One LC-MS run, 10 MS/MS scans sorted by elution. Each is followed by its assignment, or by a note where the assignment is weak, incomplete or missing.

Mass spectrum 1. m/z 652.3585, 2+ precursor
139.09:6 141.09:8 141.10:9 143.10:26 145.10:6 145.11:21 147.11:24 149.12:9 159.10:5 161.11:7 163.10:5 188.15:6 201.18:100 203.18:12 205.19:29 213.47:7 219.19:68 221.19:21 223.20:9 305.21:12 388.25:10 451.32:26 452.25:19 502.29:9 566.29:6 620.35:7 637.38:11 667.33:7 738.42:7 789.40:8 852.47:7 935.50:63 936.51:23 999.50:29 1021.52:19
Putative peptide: [iTRAQ8plex]-M[Oxidation]SAGGEK[iTRAQ8plex]
Posterior probability: 90%
PTMs: an iTRAQ 8-plex tag on the N-terminus, oxidation on M1 and an iTRAQ 8-plex tag on K7; Molecular formula: C40[13C]14H94N14[15N]2O18S; Cleavages seen: 3 of 6; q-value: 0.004; Taxon: Acanthochromis polyacanthus; Measured neutral mass: 1302.702 Da
Ion assignments: 451.32 y1, 452.25 b1, 305.21 whole tag, 637.38 y3, 789.40 b6-CH4SO, 667.33 b4, 852.47 y6, 620.35 y3-NH3

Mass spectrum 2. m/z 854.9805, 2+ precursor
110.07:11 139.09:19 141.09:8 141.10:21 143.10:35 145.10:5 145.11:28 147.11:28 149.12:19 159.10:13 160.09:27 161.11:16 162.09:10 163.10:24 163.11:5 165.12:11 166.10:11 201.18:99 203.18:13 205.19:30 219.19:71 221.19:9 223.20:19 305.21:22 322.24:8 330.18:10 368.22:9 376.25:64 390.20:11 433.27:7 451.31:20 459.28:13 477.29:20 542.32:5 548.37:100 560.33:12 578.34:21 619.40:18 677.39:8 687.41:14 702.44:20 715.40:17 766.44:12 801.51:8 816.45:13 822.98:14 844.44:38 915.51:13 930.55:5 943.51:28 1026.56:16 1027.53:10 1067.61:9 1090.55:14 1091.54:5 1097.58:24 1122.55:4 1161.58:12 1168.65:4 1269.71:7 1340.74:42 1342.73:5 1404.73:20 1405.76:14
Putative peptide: [iTRAQ8plex]-ATTHEVM[Oxidation]APK[iTRAQ8plex]
Posterior probability: 99%
PTMs: an iTRAQ 8-plex tag on the N-terminus, oxidation on M7 and an iTRAQ 8-plex tag on K10; Molecular formula: C60[13C]14H125N19[15N]2O22S; Cleavages seen: 9 of 9; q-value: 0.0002; Taxon: Acanthochromis polyacanthus; Measured neutral mass: 1707.946 Da
Ion assignments: 548.37 y2, 376.25 b1, 844.44 b5, 943.51 b6, 305.21 whole tag, 578.34 b3, 477.29 b2, 702.44 y4-CH4SO, 451.31 y1, 619.40 y3, 715.40 b4, 1090.55 b7, 822.98 precursor-CH4SO++, 915.51 a6, 459.28 b2-H2O, 816.45 a5, 560.33 b3-H2O, 766.44 y4, 1161.58 b8, 110.07 immonium H, 1067.61 y7-CH4SO, 801.51 y5-CH4SO, 1269.71 y9-CH4SO, 433.27 y5++, 930.55 y6-CH4SO

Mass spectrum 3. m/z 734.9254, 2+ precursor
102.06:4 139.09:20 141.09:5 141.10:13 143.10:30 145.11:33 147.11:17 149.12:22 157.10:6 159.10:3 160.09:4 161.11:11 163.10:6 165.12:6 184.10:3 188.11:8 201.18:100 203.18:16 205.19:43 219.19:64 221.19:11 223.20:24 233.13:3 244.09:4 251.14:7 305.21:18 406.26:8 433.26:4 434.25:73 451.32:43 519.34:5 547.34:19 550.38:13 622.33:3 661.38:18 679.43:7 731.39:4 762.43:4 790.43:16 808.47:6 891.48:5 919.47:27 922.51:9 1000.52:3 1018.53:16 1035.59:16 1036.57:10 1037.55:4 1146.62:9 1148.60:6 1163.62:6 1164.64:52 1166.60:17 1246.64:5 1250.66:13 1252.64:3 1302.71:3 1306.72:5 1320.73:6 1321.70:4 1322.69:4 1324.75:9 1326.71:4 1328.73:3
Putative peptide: [iTRAQ8plex]-ELNEEVK[iTRAQ8plex]
Posterior probability: 99%
PTMs: an iTRAQ 8-plex tag on the N-terminus and an iTRAQ 8-plex tag on K7; Molecular formula: C50[13C]14H109N15[15N]2O21; Cleavages seen: 6 of 6; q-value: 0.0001; Taxon: Acanthochromis polyacanthus; Measured neutral mass: 1467.836 Da
Ion assignments: 434.25 b1, 451.32 y1, 919.47 b5, 547.34 b2, 661.38 b3, 305.21 whole tag, 1018.53 b6, 1035.59 y6, 790.43 b4, 550.38 y2, 922.51 y5, 406.26 a1, 679.43 y3, 808.47 y4, 519.34 a2, 762.43 a4, 102.06 immonium E, 1000.52 b6-H2O

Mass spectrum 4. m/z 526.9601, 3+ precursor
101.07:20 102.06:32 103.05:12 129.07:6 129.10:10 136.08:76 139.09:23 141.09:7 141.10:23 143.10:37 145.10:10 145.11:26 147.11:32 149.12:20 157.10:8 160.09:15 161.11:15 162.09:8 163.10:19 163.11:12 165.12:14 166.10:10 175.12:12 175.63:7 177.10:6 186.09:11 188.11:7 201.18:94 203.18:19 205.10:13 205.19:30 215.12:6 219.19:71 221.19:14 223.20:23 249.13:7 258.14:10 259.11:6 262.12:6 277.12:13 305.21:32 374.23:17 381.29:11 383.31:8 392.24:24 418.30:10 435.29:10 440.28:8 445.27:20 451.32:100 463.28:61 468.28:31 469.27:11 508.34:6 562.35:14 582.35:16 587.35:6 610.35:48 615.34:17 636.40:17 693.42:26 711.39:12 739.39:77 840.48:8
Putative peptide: [iTRAQ8plex]-SAFEFGGQK[iTRAQ8plex]
Posterior probability: 99%
PTMs: an iTRAQ 8-plex tag on the N-terminus and an iTRAQ 8-plex tag on K9; Molecular formula: C58[13C]14H111N17[15N]2O20; Cleavages seen: 7 of 8; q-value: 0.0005; Measured neutral mass: 1577.858 Da
Ion assignments: 451.32 y1, 739.39 b4, 463.28 b2, 610.35 b3, 102.06 immonium E, 305.21 whole tag, 693.42 y4, 392.24 b1, 101.07 immonium Q, 445.27 b2-H2O, 636.40 y3, 582.35 a3, 562.35 y2-NH3, 711.39 a4, 435.29 a2, 840.48 y5, 262.12 internal FGG

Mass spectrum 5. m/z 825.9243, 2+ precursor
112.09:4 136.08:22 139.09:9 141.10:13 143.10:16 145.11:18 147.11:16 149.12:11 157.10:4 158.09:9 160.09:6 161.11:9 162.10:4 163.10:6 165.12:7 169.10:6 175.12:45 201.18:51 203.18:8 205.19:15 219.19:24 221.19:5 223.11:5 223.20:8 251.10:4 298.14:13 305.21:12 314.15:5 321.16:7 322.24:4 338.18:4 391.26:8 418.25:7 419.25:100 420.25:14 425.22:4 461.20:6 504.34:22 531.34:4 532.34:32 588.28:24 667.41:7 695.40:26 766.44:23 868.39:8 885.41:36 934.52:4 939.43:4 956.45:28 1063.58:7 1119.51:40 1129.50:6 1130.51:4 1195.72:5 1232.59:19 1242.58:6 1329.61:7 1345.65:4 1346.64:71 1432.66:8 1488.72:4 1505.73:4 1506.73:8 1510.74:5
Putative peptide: [iTRAQ8plex]-NIYAPAEYSYR
Posterior probability: 99%
PTMs: an iTRAQ 8-plex tag on the N-terminus; Molecular formula: C69[13C]7H111N18[15N]O22; Cleavages seen: 9 of 10; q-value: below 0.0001; Taxon: Acanthochromis polyacanthus; Measured neutral mass: 1649.834 Da
Ion assignments: 419.25 b1, 175.12 y1, 1119.51 y9, 885.41 y7, 532.34 b2, 956.45 y8, 695.40 b3, 588.28 y4, 766.44 b4, 136.08 immonium Y, 504.34 a2, 1232.59 y10, 141.10 internal AP-CO, 298.14 internal PAE, 305.21 whole tag, 158.09 y1-NH3, 868.39 y7-NH3, 391.26 a1, 667.41 a3, 1063.58 b7, 321.16 y2-NH3, 169.10 internal AP, 461.20 internal PAEY, 223.11 internal YS-CO, 425.22 y3, 338.18 y2, 939.43 y8-NH3, 251.10 internal YS, 112.09 immonium R-NH3, 934.52 b6

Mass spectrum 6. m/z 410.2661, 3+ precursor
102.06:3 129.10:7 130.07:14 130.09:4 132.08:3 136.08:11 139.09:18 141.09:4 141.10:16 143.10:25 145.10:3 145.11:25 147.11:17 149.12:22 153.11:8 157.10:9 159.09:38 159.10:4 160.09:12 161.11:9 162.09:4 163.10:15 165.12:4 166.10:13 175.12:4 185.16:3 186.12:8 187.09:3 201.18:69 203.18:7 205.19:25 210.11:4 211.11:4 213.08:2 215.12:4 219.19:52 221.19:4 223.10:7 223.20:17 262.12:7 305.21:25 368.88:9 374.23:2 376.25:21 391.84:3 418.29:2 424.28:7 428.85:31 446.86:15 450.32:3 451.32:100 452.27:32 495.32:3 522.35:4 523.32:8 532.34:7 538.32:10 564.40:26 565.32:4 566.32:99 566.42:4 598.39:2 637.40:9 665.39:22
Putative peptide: [Acetyl]-EALLPVLK[iTRAQ8plex]
Posterior probability: 70%
Competing matches: another sequence or form (prob. 30%)
Measured neutral mass: 1227.776 Da
Ion assignments: 451.32 y1, 566.32 b5, 564.40 y2, 305.21 whole tag, 665.39 b6, 538.32 a5, 637.40 a6, 102.06 immonium E

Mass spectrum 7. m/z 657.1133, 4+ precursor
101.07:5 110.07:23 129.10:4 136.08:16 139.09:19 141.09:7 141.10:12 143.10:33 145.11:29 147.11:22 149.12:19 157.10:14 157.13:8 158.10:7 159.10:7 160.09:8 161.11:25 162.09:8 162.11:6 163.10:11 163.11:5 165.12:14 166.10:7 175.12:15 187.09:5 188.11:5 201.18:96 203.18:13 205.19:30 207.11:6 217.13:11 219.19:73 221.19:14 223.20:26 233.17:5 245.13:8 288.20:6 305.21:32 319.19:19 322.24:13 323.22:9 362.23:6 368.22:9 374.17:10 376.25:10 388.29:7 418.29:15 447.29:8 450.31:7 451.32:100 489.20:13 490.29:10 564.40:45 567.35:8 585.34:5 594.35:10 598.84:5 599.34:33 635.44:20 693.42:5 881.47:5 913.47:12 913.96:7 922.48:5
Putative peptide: [iTRAQ8plex]-GQM[Oxidation]QK[iTRAQ8plex]PFEDASFALK[iTRAQ8plex]
Posterior probability: 99%
PTMs: an iTRAQ 8-plex tag on the N-terminus, oxidation on M3, an iTRAQ 8-plex tag on K5 and an iTRAQ 8-plex tag on K15; Molecular formula: C97[13C]21H189N28[15N]3O33S; Cleavages seen: 7 of 14; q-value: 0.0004; Taxon: Acanthochromis polyacanthus; Measured neutral mass: 2624.424 Da
Ion assignments: 451.32 y1, 564.40 y2, 599.34 b5++, 305.21 whole tag, 635.44 y3, 489.20 internal PFED, 913.47 b11-H2O++, 490.29 b2, 374.17 internal PFE, 913.96 b11-NH3++, 362.23 b1, 101.07 immonium Q, 922.48 b11++

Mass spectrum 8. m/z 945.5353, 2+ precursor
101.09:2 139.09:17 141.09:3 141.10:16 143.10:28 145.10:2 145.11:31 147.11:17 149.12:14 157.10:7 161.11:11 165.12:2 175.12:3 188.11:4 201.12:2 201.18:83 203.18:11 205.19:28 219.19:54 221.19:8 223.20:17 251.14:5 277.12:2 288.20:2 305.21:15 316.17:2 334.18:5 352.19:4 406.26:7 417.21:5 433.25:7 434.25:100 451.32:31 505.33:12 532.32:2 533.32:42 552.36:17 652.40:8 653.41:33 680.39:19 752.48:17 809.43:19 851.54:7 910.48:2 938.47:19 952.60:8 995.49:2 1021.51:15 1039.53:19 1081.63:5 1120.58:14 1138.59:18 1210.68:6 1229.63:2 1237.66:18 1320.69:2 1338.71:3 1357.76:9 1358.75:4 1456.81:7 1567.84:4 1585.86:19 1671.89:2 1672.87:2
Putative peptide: [iTRAQ8plex]-EVFEETVVTTK[iTRAQ8plex]
Posterior probability: 99%
PTMs: an iTRAQ 8-plex tag on the N-terminus and an iTRAQ 8-plex tag on K11; Molecular formula: C71[13C]14H140N18[15N]2O27; Cleavages seen: 10 of 10; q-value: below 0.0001; Taxon: Acanthochromis polyacanthus; Measured neutral mass: 1889.056 Da
Ion assignments: 434.25 b1, 533.32 b2, 653.41 y3, 451.32 y1, 1039.53 b6, 809.43 b4, 680.39 b3, 938.47 b5, 1138.59 b7, 1237.66 b8, 752.48 y4, 552.36 y2, 1021.51 b6-H2O, 305.21 whole tag, 1120.58 b7-H2O, 505.33 a2, 1357.76 y9, 952.60 y6, 652.40 a3, 851.54 y5, 406.26 a1, 1456.81 y10, 1210.68 y8, 1081.63 y7, 1338.71 b9, 1320.69 b9-H2O, 910.48 a5, 532.32 y7-H2O++, 277.12 internal FE, 201.12 internal TV

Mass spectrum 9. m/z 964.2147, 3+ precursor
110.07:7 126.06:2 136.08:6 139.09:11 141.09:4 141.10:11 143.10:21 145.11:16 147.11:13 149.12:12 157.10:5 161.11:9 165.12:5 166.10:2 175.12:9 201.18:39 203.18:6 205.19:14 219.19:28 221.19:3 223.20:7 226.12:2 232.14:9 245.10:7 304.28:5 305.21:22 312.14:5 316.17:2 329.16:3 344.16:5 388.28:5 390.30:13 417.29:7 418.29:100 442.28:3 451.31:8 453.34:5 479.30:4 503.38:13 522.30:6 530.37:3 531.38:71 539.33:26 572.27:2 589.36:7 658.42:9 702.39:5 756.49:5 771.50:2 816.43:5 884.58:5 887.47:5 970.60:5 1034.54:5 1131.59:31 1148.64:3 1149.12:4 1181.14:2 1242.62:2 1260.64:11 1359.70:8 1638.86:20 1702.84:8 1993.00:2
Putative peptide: [iTRAQ8plex]-LIPQK[iTRAQ8plex]PM[Oxidation]VVEPFANYPPLGR
Posterior probability: 99%
PTMs: an iTRAQ 8-plex tag on the N-terminus, an iTRAQ 8-plex tag on K5 and oxidation on M7; Molecular formula: C121[13C]14H216N32[15N]2O33S; Cleavages seen: 15 of 19; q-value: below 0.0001; Taxon: Acanthochromis polyacanthus; Measured neutral mass: 2889.622 Da
Ion assignments: 418.29 b1, 531.38 b2, 1131.59 y10, 539.33 y5, 305.21 whole tag, 1638.86 y15-CH4SO, 503.38 a2, 390.30 a1, 1260.64 y11, 232.14 y2, 658.42 internal PQK[iTRAQ8plex], 175.12 y1, 1359.70 y12, 1702.84 y15, 245.10 internal PM[Oxidation], 522.30 y5-NH3, 136.08 immonium Y, 756.49 b4, 816.43 y7, 344.16 internal PM[Oxidation]V, 887.47 y8, 1034.54 y9, 702.39 y6, 442.28 y4, 771.50 internal IPQK[iTRAQ8plex], 226.12 internal PQ, 1242.62 y11-H2O, 572.27 internal PM[Oxidation]VVE

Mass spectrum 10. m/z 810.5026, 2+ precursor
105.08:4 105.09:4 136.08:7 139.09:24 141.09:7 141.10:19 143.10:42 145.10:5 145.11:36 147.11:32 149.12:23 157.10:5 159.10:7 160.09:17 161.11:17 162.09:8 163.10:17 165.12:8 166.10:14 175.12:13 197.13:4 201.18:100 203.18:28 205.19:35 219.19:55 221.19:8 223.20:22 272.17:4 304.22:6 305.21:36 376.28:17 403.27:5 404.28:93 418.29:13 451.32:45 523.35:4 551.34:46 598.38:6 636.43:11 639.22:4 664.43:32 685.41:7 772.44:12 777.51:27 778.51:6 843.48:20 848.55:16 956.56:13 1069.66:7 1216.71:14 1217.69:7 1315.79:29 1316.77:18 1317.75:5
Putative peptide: [iTRAQ8plex]-VFLLASSFK[iTRAQ8plex]
Posterior probability: 99%
PTMs: an iTRAQ 8-plex tag on the N-terminus and an iTRAQ 8-plex tag on K9; Molecular formula: C64[13C]14H126N16[15N]2O18; Cleavages seen: 8 of 8; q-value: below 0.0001; Taxon: Acanthochromis polyacanthus; Measured neutral mass: 1618.991 Da
Ion assignments: 404.28 b1, 551.34 b2, 451.32 y1, 305.21 whole tag, 664.43 b3, 777.51 b4, 843.48 y5, 376.28 a1, 848.55 b5, 1216.71 y8, 956.56 y6, 772.44 y4, 636.43 a3, 685.41 y3, 1069.66 y7, 598.38 y2, 523.35 a2

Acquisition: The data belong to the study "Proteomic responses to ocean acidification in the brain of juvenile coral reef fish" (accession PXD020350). Taxon: Acanthochromis polyacanthus. The sample: material: whole brain; time: juvenile, 5 weeks old; extract: protein, tryptic peptides, SCX fractionated; mixed channels: control and elevated CO2 (short-term, long-term, inter-generational) for sensitive and tolerant parental phenotypes. Enzymatic digestion was performed using trypsin. Acquisition was done on Q Exactive HF.